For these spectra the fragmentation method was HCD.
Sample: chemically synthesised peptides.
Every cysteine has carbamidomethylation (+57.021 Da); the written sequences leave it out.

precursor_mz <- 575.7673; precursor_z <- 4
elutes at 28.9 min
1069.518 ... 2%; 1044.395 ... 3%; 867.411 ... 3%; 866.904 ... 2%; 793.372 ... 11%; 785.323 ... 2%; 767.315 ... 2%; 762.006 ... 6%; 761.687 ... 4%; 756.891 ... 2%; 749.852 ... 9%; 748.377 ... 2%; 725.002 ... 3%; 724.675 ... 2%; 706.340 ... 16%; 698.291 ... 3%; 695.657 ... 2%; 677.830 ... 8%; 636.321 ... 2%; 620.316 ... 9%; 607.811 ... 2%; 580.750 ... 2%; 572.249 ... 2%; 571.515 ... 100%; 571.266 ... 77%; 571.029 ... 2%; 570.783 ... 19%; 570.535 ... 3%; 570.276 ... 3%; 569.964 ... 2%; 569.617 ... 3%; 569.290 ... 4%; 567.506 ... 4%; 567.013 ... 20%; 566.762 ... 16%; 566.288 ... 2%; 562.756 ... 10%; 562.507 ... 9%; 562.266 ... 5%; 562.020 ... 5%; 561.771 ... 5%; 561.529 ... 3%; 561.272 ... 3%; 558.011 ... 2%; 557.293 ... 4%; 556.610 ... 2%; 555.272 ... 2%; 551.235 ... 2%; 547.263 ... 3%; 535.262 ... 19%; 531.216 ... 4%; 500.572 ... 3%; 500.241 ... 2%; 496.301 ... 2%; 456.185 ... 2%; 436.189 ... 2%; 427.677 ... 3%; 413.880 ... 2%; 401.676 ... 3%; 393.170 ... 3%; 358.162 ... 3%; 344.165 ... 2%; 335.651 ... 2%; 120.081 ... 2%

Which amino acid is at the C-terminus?
Lysine, written K.

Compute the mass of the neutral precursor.
Neutral mass: 2299.040 Da; formula: (m/z − 1.00728) × 4.

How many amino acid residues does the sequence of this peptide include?
Residue count: 20.

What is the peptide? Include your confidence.
* QSNHTFSSGDVAPYTKLCCK: 0.99

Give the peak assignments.
imm F 120.081
b6^2 358.162
b7^2 401.676
y10^3 413.880
b8-18^2 436.189
y13^3 500.241
b10^2 531.216
y8^2 535.262
y9-18^2 561.771
y9-17^2 562.266
y9^2 570.783
prec-18^4 571.266
prec-17^4 571.515
b11^2 580.750
y10^2 620.316
y11^2 677.830
y18^3 695.657
b6-17 698.291
y12^2 706.340
y19^3 724.675
y13^2 749.852
b7-17 785.323
y14^2 793.372
y15^2 866.904
y15^2 isotope 867.411
b10-17 1044.395
y8 1069.518

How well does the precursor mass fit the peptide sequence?
theoretical_mz=575.7663; error=+1.7 ppm.

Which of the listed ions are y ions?
y8, y9, y10, y11, y12, y13, y14, y15, y18 and y19.

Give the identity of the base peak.
m/z 571.515 = prec-17^4; the whole peptide after loss of ammonia.